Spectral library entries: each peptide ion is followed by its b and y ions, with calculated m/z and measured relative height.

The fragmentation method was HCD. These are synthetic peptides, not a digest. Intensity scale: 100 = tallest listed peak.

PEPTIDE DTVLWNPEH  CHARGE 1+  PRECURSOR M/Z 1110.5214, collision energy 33
156.077	72	y(1)
217.082	4	b(2)
285.119	12	y(2)
316.150	35	b(3)
382.172	100	y(3)
429.234	29	b(4)
496.215	27	y(4)
615.314	11	b(5)
682.294	10	y(5)
729.357	5	b(6)
795.378	4	y(6)
894.447	1	y(7)

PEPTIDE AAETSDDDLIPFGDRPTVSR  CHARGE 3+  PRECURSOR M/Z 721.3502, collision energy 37
143.081	40	b(2)
175.119	27	y(1)
262.151	2	y(2)
272.124	11	b(3)
280.164	6	y(5)(2+)
358.214	24	y(6)(2+)
517.773	3	y(9)(2+)
559.320	15	y(5)
566.299	100	y(10)(2+)
622.841	24	y(11)(2+)
679.383	50	y(12)(2+)
715.421	11	y(6)
736.896	34	y(13)(2+)
794.410	24	y(14)(2+)
851.923	19	y(15)(2+)
887.469	3	y(8)
895.439	30	y(16)(2+)
945.963	23	y(17)(2+)
1010.485	5	y(18)(2+)
1131.591	10	y(10)

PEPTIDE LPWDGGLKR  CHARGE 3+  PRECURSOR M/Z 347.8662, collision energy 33
175.119	37	y(1)
208.653	3	y(3)(2+)
211.144	2	b(2)
237.163	6	y(4)(2+)
265.674	20	y(5)(2+)
303.214	18	y(2)
323.188	10	y(6)(2+)
416.227	16	y(7)(2+)
416.298	5	y(3)
464.754	6	y(8)(2+)
473.319	8	y(4)
530.341	83	y(5)
645.368	100	y(6)
831.447	54	y(7)

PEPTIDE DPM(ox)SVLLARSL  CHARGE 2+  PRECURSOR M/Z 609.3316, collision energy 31
132.102	2	y(1)
219.134	5	y(2)
360.122	11	b(3)
375.235	11	y(3)
446.272	31	y(4)
447.154	19	b(4)
543.784	3	b(10)(2+)
546.223	6	b(5)
551.818	42	y(10)(2+)
559.356	45	y(5)
659.307	10	b(6)
672.440	100	y(6)
771.509	30	y(7)
858.541	58	y(8)
1005.576	13	y(9)

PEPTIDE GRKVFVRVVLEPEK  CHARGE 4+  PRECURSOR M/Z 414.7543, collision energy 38
147.113	71	y(1)
171.616	1	b(3)(2+)
187.108	17	y(3)(2+)
214.130	18	b(2)
221.150	8	b(4)(2+)
276.155	26	y(2)
281.849	16	b(7)(3+)
308.171	1	y(5)(2+)
314.871	8	b(8)(3+)
342.225	32	b(3)
347.894	13	b(9)(3+)
373.208	61	y(3)
385.589	3	b(10)(3+)
422.269	100	b(7)(2+)
441.293	9	b(4)
471.803	47	b(8)(2+)
502.251	2	y(4)
521.338	92	b(9)(2+)
534.824	3	y(9)(2+)
577.880	46	b(10)(2+)
588.362	2	b(5)
608.358	5	y(10)(2+)
642.401	36	b(11)(2+)
942.600	2	b(8)

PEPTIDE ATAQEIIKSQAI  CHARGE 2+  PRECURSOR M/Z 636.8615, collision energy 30
173.092	90	b(2)
203.139	60	y(2)
244.129	10	b(3)
372.188	37	b(4)
428.250	15	b(8)(2+)
471.766	10	b(9)(2+)
501.230	45	b(5)
515.301	20	y(9)(2+)
535.796	12	b(10)(2+)
546.325	100	y(5)
614.314	58	b(6)
659.409	92	y(6)
727.398	39	b(7)
772.493	66	y(7)
855.493	14	b(8)
901.535	88	y(8)
1070.584	62	b(10)

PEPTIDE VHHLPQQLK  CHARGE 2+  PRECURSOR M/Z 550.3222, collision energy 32
147.113	17	y(1)
237.135	82	b(2)
260.197	7	y(2)
356.698	2	b(6)(2+)
374.194	34	b(3)
388.255	4	y(3)
420.727	12	b(7)(2+)
432.259	30	y(7)(2+)
487.278	12	b(4)
500.788	40	y(8)(2+)
516.314	2	y(4)
613.367	100	y(5)
712.389	4	b(6)
726.451	37	y(6)
840.448	4	b(7)
863.510	78	y(7)
953.532	4	b(8)

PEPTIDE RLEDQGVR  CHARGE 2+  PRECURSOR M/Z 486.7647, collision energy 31
175.119	100	y(1)
274.187	10	y(2)
321.664	4	b(5)(2+)
459.267	97	y(4)
514.262	99	b(4)
574.294	10	y(5)
642.321	8	b(5)
699.342	34	b(6)
703.337	28	y(6)
798.410	40	b(7)
816.421	26	y(7)

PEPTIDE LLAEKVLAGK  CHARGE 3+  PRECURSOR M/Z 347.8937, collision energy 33
147.113	40	y(1)
204.134	92	y(2)
227.175	16	b(2)
275.171	100	y(3)
298.213	3	b(3)
308.213	9	y(6)(2+)
372.734	7	y(7)(2+)
388.255	89	y(4)
408.253	21	y(8)(2+)
464.795	5	y(9)(2+)
487.324	74	y(5)
615.419	60	y(6)
654.419	4	b(6)
744.461	26	y(7)
815.499	20	y(8)

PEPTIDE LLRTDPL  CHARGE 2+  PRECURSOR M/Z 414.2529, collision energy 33
132.102	2	y(1)
227.175	3	b(2)
229.155	31	y(2)
300.179	9	b(5)(2+)
348.706	2	b(6)(2+)
383.277	6	b(3)
484.324	4	b(4)
599.351	100	b(5)
601.330	15	y(5)
696.404	18	b(6)
714.414	17	y(6)

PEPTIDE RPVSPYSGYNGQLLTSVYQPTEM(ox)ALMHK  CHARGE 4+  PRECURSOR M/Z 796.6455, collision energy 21
504.251	14	b(9)(2+)
537.260	7	y(9)(2+)
561.272	21	b(10)(2+)
589.783	21	b(11)(2+)
653.812	50	b(12)(2+)
682.820	21	y(11)(2+)
688.348	7	y(18)(3+)
700.378	14	b(6)
710.354	71	b(13)(2+)
732.355	14	y(12)(2+)
766.896	43	b(14)(2+)
775.871	43	y(13)(2+)
787.410	21	b(7)
817.420	14	b(15)(2+)
826.395	100	y(14)(2+)
844.431	21	b(8)
882.937	100	y(15)(2+)
939.479	57	y(16)(2+)
1003.508	7	y(17)(2+)
1007.495	14	b(9)
1032.019	21	y(18)(2+)
1073.512	21	y(9)
1089.040	14	y(19)(2+)

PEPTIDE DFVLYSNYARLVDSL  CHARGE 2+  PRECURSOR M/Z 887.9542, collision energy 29
132.102	7	y(1)
219.134	14	y(2)
263.103	95	b(2)
334.161	5	y(3)
362.171	100	b(3)
475.255	32	b(4)
615.301	6	b(10)(2+)
638.318	9	b(5)
702.414	12	y(6)
707.372	4	y(12)(2+)
725.350	3	b(6)
773.452	23	y(7)
822.407	2	b(14)(2+)
936.515	18	y(8)
1050.558	40	y(9)
1137.590	76	y(10)
1229.595	7	b(10)
1300.653	74	y(11)
1342.679	9	b(11)
1413.737	42	y(12)
1441.747	17	b(12)
1512.806	4	y(13)
1556.774	7	b(13)

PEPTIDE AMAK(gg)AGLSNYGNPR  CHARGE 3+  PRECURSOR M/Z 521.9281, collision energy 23
175.119	1	y(1)
203.085	23	b(2)
272.172	10	y(2)
274.122	4	b(3)
303.653	5	y(5)(2+)
360.675	5	y(6)(2+)
379.205	2	b(7)(2+)
386.215	5	y(3)
404.191	7	y(7)(2+)
422.721	2	b(8)(2+)
443.236	54	y(4)
460.733	1	y(8)(2+)
479.742	2	b(9)(2+)
489.244	2	y(9)(2+)
516.260	25	b(4)
524.762	6	y(10)(2+)
561.274	4	b(10)(2+)
587.297	5	b(5)
606.299	27	y(5)
644.318	8	b(6)
645.831	21	y(11)(2+)
681.350	100	y(12)(2+)
720.342	18	y(6)
746.870	5	y(13)(2+)
757.403	12	b(7)
807.374	15	y(7)
844.435	5	b(8)
920.458	2	y(8)
958.477	8	b(9)
977.480	7	y(9)
1048.517	9	y(10)